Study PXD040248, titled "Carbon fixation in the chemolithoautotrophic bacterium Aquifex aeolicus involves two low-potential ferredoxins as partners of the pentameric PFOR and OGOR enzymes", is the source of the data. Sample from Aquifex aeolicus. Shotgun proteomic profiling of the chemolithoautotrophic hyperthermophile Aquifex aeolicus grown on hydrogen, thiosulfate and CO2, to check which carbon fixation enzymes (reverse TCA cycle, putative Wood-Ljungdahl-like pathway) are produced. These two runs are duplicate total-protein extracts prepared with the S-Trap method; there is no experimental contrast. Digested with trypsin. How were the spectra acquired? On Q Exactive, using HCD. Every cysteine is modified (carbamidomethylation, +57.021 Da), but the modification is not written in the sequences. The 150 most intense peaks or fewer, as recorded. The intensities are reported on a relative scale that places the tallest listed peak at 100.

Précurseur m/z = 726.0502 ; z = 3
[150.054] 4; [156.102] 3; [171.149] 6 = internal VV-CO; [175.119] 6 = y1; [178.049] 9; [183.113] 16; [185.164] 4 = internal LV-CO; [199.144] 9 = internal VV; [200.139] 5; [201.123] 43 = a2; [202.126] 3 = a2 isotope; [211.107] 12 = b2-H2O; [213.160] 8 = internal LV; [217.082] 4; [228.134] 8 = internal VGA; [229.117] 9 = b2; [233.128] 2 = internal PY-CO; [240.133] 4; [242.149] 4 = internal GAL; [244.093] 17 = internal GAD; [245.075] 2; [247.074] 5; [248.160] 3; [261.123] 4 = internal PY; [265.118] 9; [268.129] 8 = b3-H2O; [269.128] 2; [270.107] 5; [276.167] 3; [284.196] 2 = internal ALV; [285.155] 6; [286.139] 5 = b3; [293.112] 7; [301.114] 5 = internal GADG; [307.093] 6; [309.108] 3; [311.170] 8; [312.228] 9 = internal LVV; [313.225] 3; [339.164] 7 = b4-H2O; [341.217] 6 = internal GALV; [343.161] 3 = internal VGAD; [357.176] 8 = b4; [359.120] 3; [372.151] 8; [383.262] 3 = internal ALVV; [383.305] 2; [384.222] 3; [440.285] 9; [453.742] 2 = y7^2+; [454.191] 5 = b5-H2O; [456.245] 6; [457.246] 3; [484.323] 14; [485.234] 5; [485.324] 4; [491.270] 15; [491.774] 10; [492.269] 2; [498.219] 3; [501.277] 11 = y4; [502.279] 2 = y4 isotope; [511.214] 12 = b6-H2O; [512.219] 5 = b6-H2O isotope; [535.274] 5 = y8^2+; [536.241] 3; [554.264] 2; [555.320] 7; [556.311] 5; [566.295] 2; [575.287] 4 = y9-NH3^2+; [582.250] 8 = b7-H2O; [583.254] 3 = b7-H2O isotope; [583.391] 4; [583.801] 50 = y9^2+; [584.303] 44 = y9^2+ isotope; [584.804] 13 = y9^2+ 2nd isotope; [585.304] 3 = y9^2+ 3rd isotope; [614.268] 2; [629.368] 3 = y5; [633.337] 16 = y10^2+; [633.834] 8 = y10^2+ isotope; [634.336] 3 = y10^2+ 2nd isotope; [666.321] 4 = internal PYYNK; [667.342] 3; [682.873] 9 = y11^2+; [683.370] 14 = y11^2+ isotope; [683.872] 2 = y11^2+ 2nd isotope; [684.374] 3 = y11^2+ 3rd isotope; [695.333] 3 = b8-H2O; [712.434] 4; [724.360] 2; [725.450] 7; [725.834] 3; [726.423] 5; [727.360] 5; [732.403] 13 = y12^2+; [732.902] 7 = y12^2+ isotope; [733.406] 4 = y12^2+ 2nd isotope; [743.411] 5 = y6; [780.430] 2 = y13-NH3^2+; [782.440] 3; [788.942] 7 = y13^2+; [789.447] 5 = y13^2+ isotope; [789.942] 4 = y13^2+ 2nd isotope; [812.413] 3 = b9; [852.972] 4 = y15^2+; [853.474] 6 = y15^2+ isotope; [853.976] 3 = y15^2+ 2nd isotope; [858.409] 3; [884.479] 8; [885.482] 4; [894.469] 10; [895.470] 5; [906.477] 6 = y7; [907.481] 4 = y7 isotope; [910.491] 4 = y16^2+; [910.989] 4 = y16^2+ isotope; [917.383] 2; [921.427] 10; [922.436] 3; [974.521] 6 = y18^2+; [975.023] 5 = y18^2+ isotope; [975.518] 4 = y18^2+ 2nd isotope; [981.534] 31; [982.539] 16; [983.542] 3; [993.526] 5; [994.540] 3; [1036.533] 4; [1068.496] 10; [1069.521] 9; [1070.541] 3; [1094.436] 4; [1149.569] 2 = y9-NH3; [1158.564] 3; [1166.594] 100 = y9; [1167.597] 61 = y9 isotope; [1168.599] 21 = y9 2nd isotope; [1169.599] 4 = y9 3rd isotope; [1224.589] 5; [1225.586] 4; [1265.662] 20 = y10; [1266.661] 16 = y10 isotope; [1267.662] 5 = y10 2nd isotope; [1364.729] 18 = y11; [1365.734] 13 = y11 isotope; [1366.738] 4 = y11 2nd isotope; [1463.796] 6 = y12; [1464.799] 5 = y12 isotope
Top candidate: EVGADGALVVVPYYNKPTQR
Conf.: very high, 99%
Runners-up: none close
Mods: none
Elemental formula: C98H154N26O30
Calculated mass: 2175.1324 Da
Cleavages seen: 15 of 19
Species: Aquifex aeolicus
Precursor neutral mass: 2175.129 Da
Order taken from the database: E1-V2, G6-A7, P17-Q19